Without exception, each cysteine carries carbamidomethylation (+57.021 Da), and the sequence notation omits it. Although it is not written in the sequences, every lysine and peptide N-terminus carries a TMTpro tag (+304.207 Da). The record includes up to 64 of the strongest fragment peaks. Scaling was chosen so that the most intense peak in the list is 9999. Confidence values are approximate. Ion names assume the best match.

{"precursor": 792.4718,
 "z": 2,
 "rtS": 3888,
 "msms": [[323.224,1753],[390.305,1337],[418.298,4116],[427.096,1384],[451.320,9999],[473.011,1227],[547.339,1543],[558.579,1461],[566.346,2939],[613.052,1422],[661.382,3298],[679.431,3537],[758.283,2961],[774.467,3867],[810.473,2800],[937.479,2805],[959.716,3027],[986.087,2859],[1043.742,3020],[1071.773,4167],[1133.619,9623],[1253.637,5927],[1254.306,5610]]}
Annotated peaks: y1 at 451.320; y2 at 566.346; y3 at 679.431; y4 at 810.473; b1 at 418.298; b2 at 547.339; b3 at 661.382; b4 at 774.467; b7 at 1133.619; a1 at 390.305
Candidate: LENLMLDK
Estimated confidence: confident, 99%
Other candidates: none
PTMs: only the fixed ones | Chemical formula: C58[13C]14H124N12[15N]4O20S | Intensity explained: 53% | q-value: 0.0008 | Neutral mass: 1582.929 Da

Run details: The sample was prepared from Homo sapiens. Sample conditions: run type: fraction series; extract: whole proteome (no phospho-enrichment); tmt channels: vehicle (DMSO) or ALK inhibitor (AL1), monoculture or coculture with fibroblasts, 4 replicates each; fraction: 19. The digest was prepared with trypsin. The instrument was Q Exactive.